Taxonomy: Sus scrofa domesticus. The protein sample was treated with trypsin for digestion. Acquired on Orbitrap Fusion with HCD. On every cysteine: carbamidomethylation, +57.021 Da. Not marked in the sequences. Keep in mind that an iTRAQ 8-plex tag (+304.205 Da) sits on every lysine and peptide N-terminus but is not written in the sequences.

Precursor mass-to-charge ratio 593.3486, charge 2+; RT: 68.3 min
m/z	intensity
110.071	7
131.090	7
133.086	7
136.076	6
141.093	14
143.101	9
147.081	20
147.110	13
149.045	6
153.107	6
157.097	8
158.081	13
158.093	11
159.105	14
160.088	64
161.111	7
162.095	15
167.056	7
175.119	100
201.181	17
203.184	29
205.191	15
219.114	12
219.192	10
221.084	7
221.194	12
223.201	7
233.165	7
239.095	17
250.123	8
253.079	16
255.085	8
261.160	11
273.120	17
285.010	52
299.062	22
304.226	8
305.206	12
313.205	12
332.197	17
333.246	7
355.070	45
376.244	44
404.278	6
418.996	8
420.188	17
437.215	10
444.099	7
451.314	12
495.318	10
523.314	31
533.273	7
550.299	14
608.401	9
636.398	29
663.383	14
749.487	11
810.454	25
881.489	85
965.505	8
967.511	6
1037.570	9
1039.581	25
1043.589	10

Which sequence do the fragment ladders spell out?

The precursor, m/z 593.3486 with charge state 2+, has neutral mass 1184.683 Da.

With water plus a proton (19.018) as the starting point, the y ladder from the C-terminus reads:
y1 175.119: +156.101 = R
y3 437.215: +262.096 = a gap, perhaps D + F, or M + M
y4 550.299: +113.084 = L/I
y5 663.383: +113.084 = L/I
y6 810.454: +147.071 = F
Between the last y ion and the whole peptide (MH+): 375.24 = A with the terminal +304.21

Beginning at a proton (1.007), read the b ions from the N-terminus:
b2 523.314: +522.307 = a gap, perhaps A + F, after taking off the terminal +304.21
b3 636.398: +113.084 = L/I
b4 749.487: +113.089 = L/I
MH+ less water exceeds the last b ion by 418.19, corresponding to residues left unassigned

Reading, N- to C-terminus: AFLL{262.096}R (unresolved stretches are given as masses). Read L as L or I.

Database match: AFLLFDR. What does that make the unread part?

262.096: FD, 262.095 by calculation
Whole peptide: calculated 1184.686 Da, measured 1184.683.

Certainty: 0.98
Peaks accounted for:
* 175.119 = y1
* 523.314 = b2
* 636.398 = b3
* 810.454 = y6
* 332.197 = y5(2+)
* 273.120 = y2-NH3
* 420.188 = y3-NH3
* 550.299 = y4
* 663.383 = y5
* 749.487 = b4
* 158.093 = y1-NH3
* 495.318 = a2
* 437.215 = y3
* 608.401 = a3
* 533.273 = y4-NH3